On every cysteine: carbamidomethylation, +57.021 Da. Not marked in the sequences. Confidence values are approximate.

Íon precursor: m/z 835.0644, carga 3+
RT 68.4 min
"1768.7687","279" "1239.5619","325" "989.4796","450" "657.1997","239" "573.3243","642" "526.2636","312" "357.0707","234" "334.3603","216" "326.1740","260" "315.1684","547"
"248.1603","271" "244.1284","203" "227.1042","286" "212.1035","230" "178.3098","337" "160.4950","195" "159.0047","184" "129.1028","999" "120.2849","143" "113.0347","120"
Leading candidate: KADPNPASDVEDKFEESAPEVTK (prob. 0.90)
Modified residues: none; Molecular formula: C107H167N27O42; Mass error: -1.9 ppm; Share of listed intensity explained: 59%; Bond coverage: 6 of 22; Measured neutral mass: 2502.171 Da; Order not fixed by the main ion series: K1-D3, P4-N5, P6-D12, K13-F14, E15-A18, P19-V21, T22-K23
Fragment matches: 129.1028 = y1-H2O, 248.1603 = y2, 315.1684 = b3, 326.1740 = internal PEV, 526.2636 = b5, 573.3243 = y5, 989.4796 = y9, 1239.5619 = b12

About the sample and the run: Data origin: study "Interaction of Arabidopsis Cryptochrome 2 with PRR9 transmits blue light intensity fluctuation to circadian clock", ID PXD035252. Organism(s): Arabidopsis thaliana. Recorded for this sample: genotype: PRR9:PRR9-GFP transgenic; material: seedlings; treatment: blue light 40 µmol m-2 s-1; time: 5 h blue light from ZT0 (ZT5); medium: MS medium with 3% sucrose; extract: GFP-Trap immunoprecipitation of PRR9-GFP, on-bead trypsin digest. Protease for the digest: trypsin. Tandem mass spectra were obtained on Orbitrap Fusion Lumos by means of HCD fragmentation.